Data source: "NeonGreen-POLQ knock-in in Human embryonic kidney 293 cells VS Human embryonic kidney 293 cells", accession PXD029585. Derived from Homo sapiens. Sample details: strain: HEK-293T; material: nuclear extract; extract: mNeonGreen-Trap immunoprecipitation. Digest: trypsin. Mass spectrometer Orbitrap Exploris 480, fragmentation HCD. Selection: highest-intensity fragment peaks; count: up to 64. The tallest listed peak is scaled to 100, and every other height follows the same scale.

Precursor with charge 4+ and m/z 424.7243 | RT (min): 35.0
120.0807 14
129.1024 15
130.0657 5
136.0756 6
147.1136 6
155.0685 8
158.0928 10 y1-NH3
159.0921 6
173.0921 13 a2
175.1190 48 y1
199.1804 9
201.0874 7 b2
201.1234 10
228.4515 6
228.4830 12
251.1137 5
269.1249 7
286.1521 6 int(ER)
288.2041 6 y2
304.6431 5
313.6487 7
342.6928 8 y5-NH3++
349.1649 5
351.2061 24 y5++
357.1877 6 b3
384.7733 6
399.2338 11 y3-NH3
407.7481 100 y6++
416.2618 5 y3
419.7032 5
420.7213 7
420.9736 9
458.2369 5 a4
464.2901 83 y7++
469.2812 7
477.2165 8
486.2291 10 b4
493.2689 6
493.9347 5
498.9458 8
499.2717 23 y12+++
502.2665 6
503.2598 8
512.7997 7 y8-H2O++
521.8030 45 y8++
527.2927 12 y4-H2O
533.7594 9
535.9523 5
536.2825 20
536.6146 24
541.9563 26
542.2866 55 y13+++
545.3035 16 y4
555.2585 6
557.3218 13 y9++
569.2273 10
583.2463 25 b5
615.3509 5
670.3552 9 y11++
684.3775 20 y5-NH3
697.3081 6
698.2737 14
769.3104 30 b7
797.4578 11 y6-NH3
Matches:
  AEREN(-17.03)ADIIREQIR (confidence 0.90)
Modified residues: ammonia loss on N5
Precursor mass error: -1.1 ppm
Matched intensity: 65%
Cleavages seen: 13 of 13
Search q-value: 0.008
Residues the ladder does not order: none